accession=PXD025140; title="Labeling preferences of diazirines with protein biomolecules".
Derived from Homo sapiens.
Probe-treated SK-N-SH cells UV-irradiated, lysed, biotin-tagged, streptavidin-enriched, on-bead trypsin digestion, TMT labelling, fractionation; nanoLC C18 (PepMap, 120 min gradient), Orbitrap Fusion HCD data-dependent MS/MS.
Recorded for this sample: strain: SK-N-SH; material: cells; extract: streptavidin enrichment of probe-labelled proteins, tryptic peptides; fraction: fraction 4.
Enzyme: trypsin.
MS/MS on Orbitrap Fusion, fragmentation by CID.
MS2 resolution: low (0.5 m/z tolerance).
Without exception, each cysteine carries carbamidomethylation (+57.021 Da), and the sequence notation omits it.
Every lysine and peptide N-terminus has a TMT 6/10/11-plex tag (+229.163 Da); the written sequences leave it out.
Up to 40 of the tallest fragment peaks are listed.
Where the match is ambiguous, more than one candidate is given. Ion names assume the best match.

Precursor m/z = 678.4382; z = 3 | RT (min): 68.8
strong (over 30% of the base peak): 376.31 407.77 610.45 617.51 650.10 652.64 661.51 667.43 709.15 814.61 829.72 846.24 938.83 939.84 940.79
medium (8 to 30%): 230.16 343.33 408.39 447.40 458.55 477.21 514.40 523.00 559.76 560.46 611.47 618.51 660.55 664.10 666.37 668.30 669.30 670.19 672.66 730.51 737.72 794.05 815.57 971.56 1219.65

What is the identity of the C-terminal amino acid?
That is lysine (K).

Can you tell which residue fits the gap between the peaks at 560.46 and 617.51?
Difference 57.05, in line with glycine (G) (residue mass 57.02).

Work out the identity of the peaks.
b1 = 343.33, y1 = 376.31, y2 = 447.40, y3 = 560.46, y4 = 617.51, b7 2+ = 652.64, y8 2+ = 667.43, precursor-H2O 3+ = 672.66, b8 2+ = 709.15, y5 = 730.51, b9 2+ = 737.72, b10 2+ = 794.05, b11 2+ = 829.72, y11 2+ = 846.24

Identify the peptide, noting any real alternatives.
LQTQVFKLGLAK
Confidence: 0.99

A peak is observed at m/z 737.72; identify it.
Peak at m/z 737.72, assigned b9 2+: the first 9 residues (LQTQVFKLG), charge 2+.

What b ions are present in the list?
b1, b7, b8, b9, b10 and b11.

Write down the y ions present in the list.
y1, y2, y3, y4, y5, y8 and y11.